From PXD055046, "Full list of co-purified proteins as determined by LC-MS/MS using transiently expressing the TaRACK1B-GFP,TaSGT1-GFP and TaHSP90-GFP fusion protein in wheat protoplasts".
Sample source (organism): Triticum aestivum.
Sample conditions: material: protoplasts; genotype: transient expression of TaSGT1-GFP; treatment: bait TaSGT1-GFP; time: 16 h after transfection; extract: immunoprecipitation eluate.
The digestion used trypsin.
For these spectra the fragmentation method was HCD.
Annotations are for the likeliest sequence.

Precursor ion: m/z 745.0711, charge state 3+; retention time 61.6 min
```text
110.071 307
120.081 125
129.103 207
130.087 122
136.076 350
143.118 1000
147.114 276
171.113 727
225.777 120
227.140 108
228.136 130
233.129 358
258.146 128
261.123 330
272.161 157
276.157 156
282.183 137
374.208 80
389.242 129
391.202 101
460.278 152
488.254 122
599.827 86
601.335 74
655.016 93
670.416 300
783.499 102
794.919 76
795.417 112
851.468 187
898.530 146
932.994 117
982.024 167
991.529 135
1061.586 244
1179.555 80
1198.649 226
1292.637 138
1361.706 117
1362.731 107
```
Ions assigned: {"y1+": 147.114, "y2+": 276.157, "y3+": 389.242, "y4+": 460.278, "y6+": 670.416, "y7+": 783.499, "y8+": 898.530, "y9+": 1061.586, "y10+": 1198.649, "y10++": 599.827, "y11+": 1361.706, "y13++": 794.919, "y14++": 851.468, "y15++": 932.994, "b2+": 171.113, "b3+": 272.161, "y1-H2O+": 129.103, "y1-NH3+": 130.087, "y2-H2O+": 258.146, "a2+": 143.118, "int(IN)": 228.136, "int(PY-CO)": 233.129, "int(PY)": 261.123, "int(PLA)": 282.183, "int(PYI)": 374.208, "int(YIN)": 391.202, "int(PYIN)": 488.254, "int(PYINL)": 601.335, "H immonium": 110.071, "Y immonium": 136.076, "y13++ isotope": 795.417}
ID: GITPYINLYHYDLPLALEK
Certainty: high, 99%
Modifications: none; Chemical formula: C107H161N23O29; Error: +3.8 ppm